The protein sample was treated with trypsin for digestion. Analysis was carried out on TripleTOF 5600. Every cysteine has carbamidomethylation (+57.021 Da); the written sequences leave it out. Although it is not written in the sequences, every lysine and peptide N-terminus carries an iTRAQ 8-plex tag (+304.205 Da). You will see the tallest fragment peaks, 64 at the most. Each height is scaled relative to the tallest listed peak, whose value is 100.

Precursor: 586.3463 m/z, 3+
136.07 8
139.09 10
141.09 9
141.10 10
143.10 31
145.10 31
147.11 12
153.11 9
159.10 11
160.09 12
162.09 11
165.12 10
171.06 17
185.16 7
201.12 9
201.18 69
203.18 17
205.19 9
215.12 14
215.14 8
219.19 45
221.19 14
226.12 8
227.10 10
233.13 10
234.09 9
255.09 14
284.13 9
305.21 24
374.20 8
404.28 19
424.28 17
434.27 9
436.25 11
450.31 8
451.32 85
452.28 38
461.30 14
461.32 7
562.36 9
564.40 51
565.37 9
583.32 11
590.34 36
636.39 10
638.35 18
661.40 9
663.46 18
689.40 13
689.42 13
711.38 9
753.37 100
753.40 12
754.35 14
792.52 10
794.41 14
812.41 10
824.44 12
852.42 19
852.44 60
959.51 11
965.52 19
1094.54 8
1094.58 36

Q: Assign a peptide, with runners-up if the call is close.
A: FGEDVLEVIK - 99%

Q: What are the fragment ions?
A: 753.37 [b_4]; 451.32 [y_1]; 852.44 [b_5]; 564.40 [y_2]; 452.28 [b_1]; 1094.58 [b_7]; 965.52 [b_6]; 638.35 [b_3]; 663.46 [y_3]; 424.28 [a_1]; 792.52 [y_4]

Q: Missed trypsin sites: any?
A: Count: 0.

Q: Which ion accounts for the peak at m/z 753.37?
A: m/z: 753.37 | Ion: b_4 | Description: the first 4 residues (FGED), charge 1+

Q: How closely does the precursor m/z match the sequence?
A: m/z (calc) = 586.3483; error = -3.5 ppm.